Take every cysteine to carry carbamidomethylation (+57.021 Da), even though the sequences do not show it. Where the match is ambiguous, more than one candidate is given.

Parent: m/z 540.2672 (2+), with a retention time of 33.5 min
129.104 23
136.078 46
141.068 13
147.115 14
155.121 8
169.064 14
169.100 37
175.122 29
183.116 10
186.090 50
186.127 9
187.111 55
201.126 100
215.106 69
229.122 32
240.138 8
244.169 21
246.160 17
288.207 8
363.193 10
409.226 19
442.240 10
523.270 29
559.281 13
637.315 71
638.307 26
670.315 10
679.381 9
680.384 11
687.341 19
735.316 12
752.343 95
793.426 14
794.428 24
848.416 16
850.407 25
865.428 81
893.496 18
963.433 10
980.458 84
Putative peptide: VDLDNNYAR (near certain, 99%)
Chemical formula: C45H70N14O17 | Calculated monoisotopic mass: 1078.5043 Da | Mass error: +14.4 ppm | Cleavages seen: 8 of 8 | Protein match: Glycoside hydrolase family 1 protein (CNY62_08035, A0A1D2KCZ2) | Protein's organism: Brochothrix thermosphacta | Observed mass: 1078.520 Da | Order taken from the database: none
Fragment ions: 136.078 [Imm-Y] | 175.122 [y1] | 187.111 [a2] | 201.126 [int(DL-CO)] | 215.106 [b2] | 229.122 [int(DL)] | 246.160 [y2] | 409.226 [y3] | 523.270 [y4] | 637.315 [y5] | 735.316 [y6-NH3] | 752.343 [y6] | 865.428 [y7] | 963.433 [y8-NH3] | 980.458 [y8]

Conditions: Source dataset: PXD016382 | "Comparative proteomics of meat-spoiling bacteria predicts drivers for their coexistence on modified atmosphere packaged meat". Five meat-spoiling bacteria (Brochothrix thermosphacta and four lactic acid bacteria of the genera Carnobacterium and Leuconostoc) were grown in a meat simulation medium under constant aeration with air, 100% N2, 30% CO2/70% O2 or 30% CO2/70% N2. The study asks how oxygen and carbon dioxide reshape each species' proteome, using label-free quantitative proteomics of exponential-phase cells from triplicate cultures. Recorded for this sample: material: bacterial cells; medium: meat simulation medium; time: exponential growth phase. The protease here was trypsin. These are HCD spectra acquired on Q Exactive HF-X.